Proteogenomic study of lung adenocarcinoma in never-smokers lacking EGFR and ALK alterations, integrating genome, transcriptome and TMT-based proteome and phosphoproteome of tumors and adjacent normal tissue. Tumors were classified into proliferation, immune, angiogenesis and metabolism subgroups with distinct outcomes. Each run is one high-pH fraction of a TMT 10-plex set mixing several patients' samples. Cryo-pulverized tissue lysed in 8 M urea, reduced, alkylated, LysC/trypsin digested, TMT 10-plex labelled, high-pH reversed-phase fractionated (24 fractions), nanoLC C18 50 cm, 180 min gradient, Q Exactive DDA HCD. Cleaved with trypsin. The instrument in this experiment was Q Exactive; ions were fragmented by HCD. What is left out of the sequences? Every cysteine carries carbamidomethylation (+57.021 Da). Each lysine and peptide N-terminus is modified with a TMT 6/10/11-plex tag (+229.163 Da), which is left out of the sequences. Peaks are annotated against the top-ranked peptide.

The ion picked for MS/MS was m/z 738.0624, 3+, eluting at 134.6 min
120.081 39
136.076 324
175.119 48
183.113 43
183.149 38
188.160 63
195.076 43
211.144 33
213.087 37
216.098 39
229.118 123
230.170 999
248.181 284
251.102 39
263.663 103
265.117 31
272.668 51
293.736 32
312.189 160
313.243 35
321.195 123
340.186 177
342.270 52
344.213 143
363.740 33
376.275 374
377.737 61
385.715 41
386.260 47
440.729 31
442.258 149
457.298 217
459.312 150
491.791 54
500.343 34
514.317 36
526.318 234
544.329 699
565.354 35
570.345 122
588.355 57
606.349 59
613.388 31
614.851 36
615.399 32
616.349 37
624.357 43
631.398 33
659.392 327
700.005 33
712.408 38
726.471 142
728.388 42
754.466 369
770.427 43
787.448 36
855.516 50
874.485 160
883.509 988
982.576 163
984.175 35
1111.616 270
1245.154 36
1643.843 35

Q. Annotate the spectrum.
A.
376.28  y1
344.21  b1
457.30  b2
544.33  b3
754.47  b5
883.51  b6
982.58  b7
1111.62  b8
459.31  y2-CH4SO
588.36  y3-CH4SO
659.39  y4-CH4SO
787.45  y5-CH4SO
874.49  y6-CH4SO
526.32  b3-H2O
624.36  b4-NH3
726.47  a5
855.52  a6
183.15  internal PI-CO
211.14  internal PI
216.10  internal SQ
229.12  internal EV
251.10  internal YS
340.19  internal PIE
136.08  imm Y
230.17  intact tag

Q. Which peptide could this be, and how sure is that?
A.
1. NISPIEVEYSQAEM(ox)K | 0.90

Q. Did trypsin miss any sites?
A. Zero.